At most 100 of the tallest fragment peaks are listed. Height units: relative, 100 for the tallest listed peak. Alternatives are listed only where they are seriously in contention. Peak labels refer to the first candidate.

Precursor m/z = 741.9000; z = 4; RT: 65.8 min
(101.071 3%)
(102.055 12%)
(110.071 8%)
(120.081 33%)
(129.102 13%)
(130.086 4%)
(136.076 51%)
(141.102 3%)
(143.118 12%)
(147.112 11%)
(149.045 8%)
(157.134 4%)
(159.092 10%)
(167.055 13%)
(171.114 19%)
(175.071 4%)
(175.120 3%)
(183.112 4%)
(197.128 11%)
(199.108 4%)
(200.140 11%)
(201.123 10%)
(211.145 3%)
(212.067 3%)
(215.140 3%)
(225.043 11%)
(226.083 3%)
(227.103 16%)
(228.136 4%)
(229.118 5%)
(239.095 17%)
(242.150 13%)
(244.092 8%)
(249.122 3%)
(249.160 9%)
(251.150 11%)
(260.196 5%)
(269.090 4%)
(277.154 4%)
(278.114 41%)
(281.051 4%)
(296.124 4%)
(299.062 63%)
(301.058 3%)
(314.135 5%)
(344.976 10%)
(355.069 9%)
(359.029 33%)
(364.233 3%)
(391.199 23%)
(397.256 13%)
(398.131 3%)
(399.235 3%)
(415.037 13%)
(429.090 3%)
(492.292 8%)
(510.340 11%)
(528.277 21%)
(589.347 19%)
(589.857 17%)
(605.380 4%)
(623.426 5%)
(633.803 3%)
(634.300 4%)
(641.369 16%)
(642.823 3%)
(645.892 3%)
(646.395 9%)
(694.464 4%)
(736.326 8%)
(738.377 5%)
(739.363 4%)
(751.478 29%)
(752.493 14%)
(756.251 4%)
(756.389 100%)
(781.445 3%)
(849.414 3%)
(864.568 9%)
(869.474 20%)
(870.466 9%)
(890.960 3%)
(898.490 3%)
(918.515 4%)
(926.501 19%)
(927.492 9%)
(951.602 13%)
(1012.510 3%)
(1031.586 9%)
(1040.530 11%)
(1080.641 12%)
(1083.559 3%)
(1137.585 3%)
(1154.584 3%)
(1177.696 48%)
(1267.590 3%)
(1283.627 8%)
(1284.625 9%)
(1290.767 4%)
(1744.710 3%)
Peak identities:
y1 +K 147.11
y2 +L 260.20
y3 +H 397.26
y4 +L 510.34
y5 +L 623.43
y6 +A 694.46
y7 +G 751.48
y8 +I 864.57
y9 +S 951.60
y10 +E 1080.64
y11 +P 1177.70
y11^2 589.35
y12 +L 1290.77
y12^2 645.89
b3 +RLE 399.24
b4 +E 528.28
b5 +L 641.37
b6 +D 756.39
b7 +L 869.47
b8 +G 926.50
b9 +N 1040.53
b10 +N 1154.58
b11 +E 1283.63
y1-H2O 129.10
y1-NH3 130.09
b6-H2O 738.38
b6-NH3 739.36
b11-NH3^2 633.80
int. LG-CO 143.12
int. LG 171.11
int. SI-H2O 183.11
int. PE-CO 199.11
int. NL-CO 200.14
int. SI 201.12
int. LP 211.15
int. NE-H2O 226.08
int. PE 227.10
int. NL 228.14
int. LD 229.12
int. IGA 242.15
int. NE 244.09
int. IY-CO 249.16
int. LH 251.15
int. IY 277.15
int. YN 278.11
int. PES-H2O 296.12
int. PES 314.14
int. LLH 364.23
int. IYN 391.20
immonium E 102.06
immonium H 110.07
immonium Y 136.08
b11-NH3^2 isotope 634.30
y12^2 isotope 646.40
b11 isotope 1284.63
Putative peptide: RLEELDLGNNEIYNLPESIGALLHLK selected as M+1 (50%); else RLEELDLGNNEIYN(deam)LPESIGALLHLK (35%)
Either deamidation, or the instrument picked a heavier isotope.
Protein match: Leucine-rich repeat-containing protein 1 (LRRC1, Q9BTT6) | Protein positions: 175-200 | Species: Homo sapiens | Precursor neutral mass: 2963.571 Da (M+1 peak)

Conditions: This one is from Homo sapiens. Recorded for this sample: material: ejaculated spermatozoa. Proteolysis: trypsin. Which fragmentation method? HCD.